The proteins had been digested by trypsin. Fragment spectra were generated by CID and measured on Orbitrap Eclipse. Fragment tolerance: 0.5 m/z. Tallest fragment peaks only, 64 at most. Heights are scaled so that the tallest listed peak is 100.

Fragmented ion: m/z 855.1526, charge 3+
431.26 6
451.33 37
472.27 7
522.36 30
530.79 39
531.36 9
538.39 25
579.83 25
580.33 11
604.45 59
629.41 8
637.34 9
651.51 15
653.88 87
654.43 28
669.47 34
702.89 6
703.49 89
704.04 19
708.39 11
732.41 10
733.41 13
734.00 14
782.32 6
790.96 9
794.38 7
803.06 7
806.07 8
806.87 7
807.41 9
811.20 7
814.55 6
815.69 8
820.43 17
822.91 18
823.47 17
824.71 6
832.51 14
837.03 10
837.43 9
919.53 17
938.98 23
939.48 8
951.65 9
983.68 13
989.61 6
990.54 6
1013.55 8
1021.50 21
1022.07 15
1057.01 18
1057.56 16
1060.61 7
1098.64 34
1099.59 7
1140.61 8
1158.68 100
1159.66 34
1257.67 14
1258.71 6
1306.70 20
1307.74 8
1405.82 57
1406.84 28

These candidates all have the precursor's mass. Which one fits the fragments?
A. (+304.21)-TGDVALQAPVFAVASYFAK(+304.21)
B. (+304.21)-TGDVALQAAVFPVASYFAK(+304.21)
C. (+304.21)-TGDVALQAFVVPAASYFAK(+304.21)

C, peptide (+304.21)-TGDVALQAFVVPAASYFAK(+304.21). b and y ions that find a matching peak: 12 for A, 8 for B and 15 for C.

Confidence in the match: 98%
Explained peaks: b(6)^2 at 431.26, y(1) at 451.33, y(2) at 522.36, y(8)^2 at 579.83, b(9)^2 at 604.45, y(9)^2 at 629.41, y(3)-18 at 651.51, b(10)^2 at 653.88, y(3) at 669.47, b(11)^2 at 703.49, b(14)^2 at 822.91, y(4) at 832.51, y(5) at 919.53, b(16)-18^2 at 938.98, b(7) at 989.61, y(6) at 990.54, b(17)^2 at 1021.50, b(18)^2 at 1057.01, b(8) at 1060.61, y(8)-18 at 1140.61, y(8) at 1158.68, y(8) M+1 at 1159.66, y(9) at 1257.67, y(9) M+1 at 1258.71, b(10) at 1306.70, b(10) M+1 at 1307.74, b(11) at 1405.82, b(11) M+1 at 1406.84